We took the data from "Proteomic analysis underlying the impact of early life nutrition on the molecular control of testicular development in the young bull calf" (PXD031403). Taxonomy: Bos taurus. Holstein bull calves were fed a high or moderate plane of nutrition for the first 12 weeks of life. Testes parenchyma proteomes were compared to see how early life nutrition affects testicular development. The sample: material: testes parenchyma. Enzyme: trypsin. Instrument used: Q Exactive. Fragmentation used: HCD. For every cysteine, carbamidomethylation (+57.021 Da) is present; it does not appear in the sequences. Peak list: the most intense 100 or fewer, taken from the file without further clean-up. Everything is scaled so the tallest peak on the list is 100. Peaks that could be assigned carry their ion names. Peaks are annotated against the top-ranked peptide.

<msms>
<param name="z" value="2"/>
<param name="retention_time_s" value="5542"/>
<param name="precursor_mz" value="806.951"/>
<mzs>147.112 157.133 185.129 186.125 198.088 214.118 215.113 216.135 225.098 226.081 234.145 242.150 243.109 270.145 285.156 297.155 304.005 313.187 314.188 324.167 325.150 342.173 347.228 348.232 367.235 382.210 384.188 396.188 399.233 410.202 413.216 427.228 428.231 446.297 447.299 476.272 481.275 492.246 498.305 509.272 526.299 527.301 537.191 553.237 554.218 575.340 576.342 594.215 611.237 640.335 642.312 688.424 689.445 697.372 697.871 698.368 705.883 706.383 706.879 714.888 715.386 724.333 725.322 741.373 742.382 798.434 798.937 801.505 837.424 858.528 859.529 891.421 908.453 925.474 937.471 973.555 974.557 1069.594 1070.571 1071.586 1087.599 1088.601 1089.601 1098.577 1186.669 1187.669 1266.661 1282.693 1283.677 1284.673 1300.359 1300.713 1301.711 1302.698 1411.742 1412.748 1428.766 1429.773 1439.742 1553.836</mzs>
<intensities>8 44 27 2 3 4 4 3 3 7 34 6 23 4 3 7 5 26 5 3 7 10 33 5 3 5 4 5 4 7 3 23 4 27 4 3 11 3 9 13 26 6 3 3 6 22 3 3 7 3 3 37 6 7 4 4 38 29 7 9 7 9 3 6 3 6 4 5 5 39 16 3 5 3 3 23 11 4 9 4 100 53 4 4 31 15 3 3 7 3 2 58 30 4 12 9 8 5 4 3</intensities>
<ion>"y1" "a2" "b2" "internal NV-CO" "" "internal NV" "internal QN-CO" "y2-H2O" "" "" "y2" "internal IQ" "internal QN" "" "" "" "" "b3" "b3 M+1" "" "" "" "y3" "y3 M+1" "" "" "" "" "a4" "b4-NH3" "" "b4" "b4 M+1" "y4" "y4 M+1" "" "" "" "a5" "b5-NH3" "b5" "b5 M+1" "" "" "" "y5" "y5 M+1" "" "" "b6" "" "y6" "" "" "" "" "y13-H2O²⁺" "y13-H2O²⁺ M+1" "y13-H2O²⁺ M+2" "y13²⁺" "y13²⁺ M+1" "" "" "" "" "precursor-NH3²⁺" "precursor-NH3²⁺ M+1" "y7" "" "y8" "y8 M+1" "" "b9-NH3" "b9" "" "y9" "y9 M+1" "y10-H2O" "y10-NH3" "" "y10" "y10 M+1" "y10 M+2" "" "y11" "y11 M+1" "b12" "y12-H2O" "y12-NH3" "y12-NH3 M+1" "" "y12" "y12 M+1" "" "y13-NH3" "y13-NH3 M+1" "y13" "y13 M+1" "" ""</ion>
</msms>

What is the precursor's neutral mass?
Mass (neutral) 1611.887 Da, computed as (m/z − 1.00728) × 2.

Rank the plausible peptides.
{"AIQNVNDGILEVLSK": 0.99}